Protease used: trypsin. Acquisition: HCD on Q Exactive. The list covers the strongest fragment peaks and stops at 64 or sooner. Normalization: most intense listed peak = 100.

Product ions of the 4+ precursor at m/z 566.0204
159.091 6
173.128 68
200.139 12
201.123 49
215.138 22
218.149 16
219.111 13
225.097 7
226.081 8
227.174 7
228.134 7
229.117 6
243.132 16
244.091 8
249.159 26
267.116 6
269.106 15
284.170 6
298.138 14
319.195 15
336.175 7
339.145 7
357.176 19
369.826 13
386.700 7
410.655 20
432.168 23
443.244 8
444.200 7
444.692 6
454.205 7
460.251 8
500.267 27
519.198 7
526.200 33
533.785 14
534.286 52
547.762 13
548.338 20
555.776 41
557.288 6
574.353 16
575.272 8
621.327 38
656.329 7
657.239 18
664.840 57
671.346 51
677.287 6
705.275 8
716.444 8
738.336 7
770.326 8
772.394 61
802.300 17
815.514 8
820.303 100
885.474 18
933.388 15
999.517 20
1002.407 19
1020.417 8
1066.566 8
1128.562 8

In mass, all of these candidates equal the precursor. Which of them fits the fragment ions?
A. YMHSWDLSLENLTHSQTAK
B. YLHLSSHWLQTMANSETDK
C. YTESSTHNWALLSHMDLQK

Select A (YMHSWDLSLENLTHSQTAK). Matching the b and y ions to the spectrum gives 22 for A, 0 for B and 1 for C.

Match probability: 99%
Peaks accounted for:
* 159.091 = immonium W
* 200.139 = y2-H2O
* 201.123 = y2-NH3
* 215.138 = internal LT
* 218.149 = y2
* 225.097 = internal HS
* 226.081 = internal EN-H2O
* 228.134 = internal NL
* 229.117 = internal DL
* 243.132 = internal LE
* 244.091 = internal EN
* 267.116 = a2
* 269.106 = internal MH
* 319.195 = y3
* 336.175 = y6^2
* 357.176 = internal LEN
* 386.700 = y7^2
* 410.655 = b6^2
* 432.168 = b3
* 443.244 = y8^2
* 454.205 = internal THSQ
* 500.267 = y9^2
* 519.198 = b4
* 526.200 = internal HSWD
* 534.286 = y5
* 555.776 = y10-H2O^2
* 621.327 = y11^2
* 656.329 = y17^3
* 664.840 = y12^2
* 671.346 = y6
* 677.287 = a5
* 705.275 = b5
* 772.394 = y7
* 802.300 = b6-H2O
* 820.303 = b6
* 885.474 = y8
* 933.388 = b7
* 999.517 = y9
* 1002.407 = b8-H2O
* 1020.417 = b8
* 1128.562 = y10